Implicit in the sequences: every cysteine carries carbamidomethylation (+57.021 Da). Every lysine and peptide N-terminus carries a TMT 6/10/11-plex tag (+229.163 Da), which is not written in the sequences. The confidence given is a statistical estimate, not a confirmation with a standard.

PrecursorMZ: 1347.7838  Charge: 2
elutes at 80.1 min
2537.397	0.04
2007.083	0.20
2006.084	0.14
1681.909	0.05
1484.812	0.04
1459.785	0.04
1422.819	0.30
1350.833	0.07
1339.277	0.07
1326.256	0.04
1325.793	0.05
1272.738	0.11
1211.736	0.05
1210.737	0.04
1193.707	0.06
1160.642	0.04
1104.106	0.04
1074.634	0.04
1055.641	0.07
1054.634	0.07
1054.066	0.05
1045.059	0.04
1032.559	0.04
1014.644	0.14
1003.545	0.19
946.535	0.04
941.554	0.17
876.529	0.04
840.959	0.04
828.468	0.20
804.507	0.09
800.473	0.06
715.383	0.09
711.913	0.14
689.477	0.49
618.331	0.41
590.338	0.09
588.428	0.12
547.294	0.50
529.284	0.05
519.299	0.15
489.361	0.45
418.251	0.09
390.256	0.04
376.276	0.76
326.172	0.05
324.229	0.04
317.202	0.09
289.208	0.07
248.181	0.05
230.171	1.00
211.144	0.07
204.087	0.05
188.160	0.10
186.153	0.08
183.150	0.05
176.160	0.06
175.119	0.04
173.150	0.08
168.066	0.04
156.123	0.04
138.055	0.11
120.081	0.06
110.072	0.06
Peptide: STEAPLIIRPDSGNPLDTVLK
ID confidence: confident, 99%
Other possibilities: none
Formula: C114[13C]8H206N28[15N]2O37; Calculated monoisotopic mass: 2693.5369 Da; Protein: Nicotinamide phosphoribosyltransferase (Nampt, Q99KQ4); Organism: Mus musculus
Labelled peaks:
int. PL-CO: 183.15
int. PL: 211.14
tag ion: 230.17
a1: 289.21
b1: 317.20
int. PLI: 324.23
int. PLD: 326.17
y1: 376.28
a2: 390.26
b2: 418.25
y2: 489.36
a3: 519.30
b3-H2O: 529.28
b3: 547.29
y3: 588.43
a4: 590.34
b4: 618.33
y4: 689.48
b11 2+: 711.91
b5: 715.38
a6: 800.47
y5: 804.51
b6: 828.47
b14 2+: 840.96
b7: 941.55
b17 2+: 1003.55
y7: 1014.64
b18-H2O 2+: 1045.06
b18 2+: 1054.07
b8: 1054.63
b8 isotope: 1055.64
y18 2+: 1074.63
b9-NH3: 1193.71
b9: 1210.74
b9 isotope: 1211.74
y10: 1272.74
p-NH3 2+: 1339.28
b11: 1422.82
y12: 1484.81
b17: 2006.08
b17 isotope: 2007.08

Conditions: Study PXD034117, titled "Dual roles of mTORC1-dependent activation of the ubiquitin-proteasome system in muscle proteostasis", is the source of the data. Organism(s): Mus musculus. Sample conditions: material: skeletal muscle. For digestion, trypsin was used. Instrument = Q Exactive HF.